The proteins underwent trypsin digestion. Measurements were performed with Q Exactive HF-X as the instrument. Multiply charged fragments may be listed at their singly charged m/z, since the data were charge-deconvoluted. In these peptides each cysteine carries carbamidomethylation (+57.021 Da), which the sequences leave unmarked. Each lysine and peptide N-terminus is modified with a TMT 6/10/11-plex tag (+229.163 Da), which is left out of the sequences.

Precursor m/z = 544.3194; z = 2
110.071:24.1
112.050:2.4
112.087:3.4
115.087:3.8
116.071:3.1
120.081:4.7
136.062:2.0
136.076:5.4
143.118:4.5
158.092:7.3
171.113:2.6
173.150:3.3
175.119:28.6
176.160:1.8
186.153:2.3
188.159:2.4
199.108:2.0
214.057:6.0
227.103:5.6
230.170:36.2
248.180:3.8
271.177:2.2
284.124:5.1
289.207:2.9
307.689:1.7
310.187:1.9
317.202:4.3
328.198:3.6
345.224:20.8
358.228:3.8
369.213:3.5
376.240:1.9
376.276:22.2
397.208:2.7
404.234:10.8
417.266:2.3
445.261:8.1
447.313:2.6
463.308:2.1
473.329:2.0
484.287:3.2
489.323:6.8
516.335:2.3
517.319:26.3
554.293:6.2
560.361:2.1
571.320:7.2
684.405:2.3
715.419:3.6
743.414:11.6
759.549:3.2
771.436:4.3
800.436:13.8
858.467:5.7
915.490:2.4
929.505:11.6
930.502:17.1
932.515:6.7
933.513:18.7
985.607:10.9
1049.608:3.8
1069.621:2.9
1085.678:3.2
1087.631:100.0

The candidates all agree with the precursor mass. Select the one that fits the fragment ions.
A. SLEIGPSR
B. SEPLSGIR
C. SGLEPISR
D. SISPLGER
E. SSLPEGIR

Option E.

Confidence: 0.99
Fragment matches: Imm-R-17 (112.087) | y1-17 (158.092) | y1 (175.119) | cleaved tag (230.170) | y2-17 (271.177) | int(PEG) (284.124) | a1 (289.207) | b1 (317.202) | y3-17 (328.198) | y3 (345.224) | a2 (376.240) | int(LPEG) (397.208) | b2 (404.234) | a3 (489.323) | b3 (517.319) | y5-17 (554.293) | y5 (571.320) | y6 (684.405) | a5 (715.419) | b5 (743.414) | y7 (771.436) | b6 (800.436) | prec (1087.631)